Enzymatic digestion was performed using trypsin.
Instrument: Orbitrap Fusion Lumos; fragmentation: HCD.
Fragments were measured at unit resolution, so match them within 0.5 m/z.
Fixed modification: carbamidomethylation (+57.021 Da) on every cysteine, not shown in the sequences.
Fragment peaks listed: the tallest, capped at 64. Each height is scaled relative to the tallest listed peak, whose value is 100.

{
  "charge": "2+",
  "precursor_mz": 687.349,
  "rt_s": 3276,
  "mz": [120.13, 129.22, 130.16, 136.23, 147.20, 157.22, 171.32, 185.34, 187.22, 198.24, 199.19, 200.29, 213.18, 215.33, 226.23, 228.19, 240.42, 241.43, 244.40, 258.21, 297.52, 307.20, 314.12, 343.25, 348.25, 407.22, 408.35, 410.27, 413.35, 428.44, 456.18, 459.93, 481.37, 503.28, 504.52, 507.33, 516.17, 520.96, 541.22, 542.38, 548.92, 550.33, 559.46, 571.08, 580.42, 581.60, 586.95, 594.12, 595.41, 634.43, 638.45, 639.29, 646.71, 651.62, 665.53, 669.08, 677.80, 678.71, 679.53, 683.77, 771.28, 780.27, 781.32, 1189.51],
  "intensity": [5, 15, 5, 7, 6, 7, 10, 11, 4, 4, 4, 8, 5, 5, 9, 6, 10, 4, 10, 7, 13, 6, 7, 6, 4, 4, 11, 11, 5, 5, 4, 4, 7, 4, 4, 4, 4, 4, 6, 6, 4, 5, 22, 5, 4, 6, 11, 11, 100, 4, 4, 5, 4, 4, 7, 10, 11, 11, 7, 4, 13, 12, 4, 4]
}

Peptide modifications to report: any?
No modifications to list.

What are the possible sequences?
* PSPQAIWSVTCK - 99%

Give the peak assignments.
129.22 (y1-H2O) | 147.20 (y1) | 157.22 (a2) | 185.34 (b2) | 307.20 (y2) | 408.35 (y3) | 410.27 (b4) | 481.37 (b5) | 507.33 (y4) | 594.12 (y5 or b6) | 595.41 (y10(2+)) | 780.27 (y6 or b7) | 1189.51 (y10)

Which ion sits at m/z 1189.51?
You are looking at y10 at m/z 1189.51, which corresponds to the last 10 residues (PQAIWSVTCK), charge 1+.

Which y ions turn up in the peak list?
y1, y2, y3, y4 and y10.